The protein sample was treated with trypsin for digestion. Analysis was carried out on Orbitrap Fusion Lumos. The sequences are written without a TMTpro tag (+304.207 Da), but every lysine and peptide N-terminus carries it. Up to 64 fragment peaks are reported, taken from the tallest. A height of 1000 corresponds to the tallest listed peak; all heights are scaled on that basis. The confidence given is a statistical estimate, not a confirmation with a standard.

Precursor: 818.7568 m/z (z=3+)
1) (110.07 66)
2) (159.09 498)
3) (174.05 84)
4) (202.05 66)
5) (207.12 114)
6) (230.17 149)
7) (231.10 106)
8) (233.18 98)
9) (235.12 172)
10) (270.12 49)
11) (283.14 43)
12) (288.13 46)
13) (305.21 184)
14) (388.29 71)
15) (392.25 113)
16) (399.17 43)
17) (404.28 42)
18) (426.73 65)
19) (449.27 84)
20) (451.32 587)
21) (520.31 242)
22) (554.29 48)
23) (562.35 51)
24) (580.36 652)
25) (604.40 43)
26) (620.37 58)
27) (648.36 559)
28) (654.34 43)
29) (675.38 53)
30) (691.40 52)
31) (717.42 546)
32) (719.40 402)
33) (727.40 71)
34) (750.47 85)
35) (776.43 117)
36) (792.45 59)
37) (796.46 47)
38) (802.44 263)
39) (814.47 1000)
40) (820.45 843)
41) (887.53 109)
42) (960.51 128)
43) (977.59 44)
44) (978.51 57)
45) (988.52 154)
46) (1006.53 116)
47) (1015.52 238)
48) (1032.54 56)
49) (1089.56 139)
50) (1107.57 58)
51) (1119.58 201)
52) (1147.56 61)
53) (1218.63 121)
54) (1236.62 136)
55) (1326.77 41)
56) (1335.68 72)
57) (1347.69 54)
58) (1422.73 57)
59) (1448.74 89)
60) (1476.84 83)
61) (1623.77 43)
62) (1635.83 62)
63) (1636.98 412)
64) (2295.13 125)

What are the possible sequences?
SGAQATWTEVSW(diox)PHEK [probable]

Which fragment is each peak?
ion	m/z
y1	451.32
y2	580.36
y3	717.42
y4	814.47
y5	1032.54
y6	1119.58
y8	1347.69
y9	1448.74
b1	392.25
b2	449.27
b3	520.31
b4	648.36
b5	719.40
b6	820.45
b7	1006.53
b8	1107.57
b9	1236.62
b10	1335.68
b11	1422.73
y2-H2O	562.35
y4-H2O	796.46
y5-NH3	1015.52
b6-H2O	802.44
b7-H2O	988.52
b8-H2O	1089.56
b12-NH3	1623.77
a4	620.37
a5	691.40
a6	792.45
int PH-CO	207.12
int TE	231.10
int PH	235.12
int TW-H2O	270.12
int TW	288.13
immonium H	110.07
immonium W	159.09
tag ion	305.21

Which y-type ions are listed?
y1, y2, y3, y4, y5, y6, y8 and y9.

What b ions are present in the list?
b1, b2, b3, b4, b5, b6, b7, b8, b9, b10 and b11.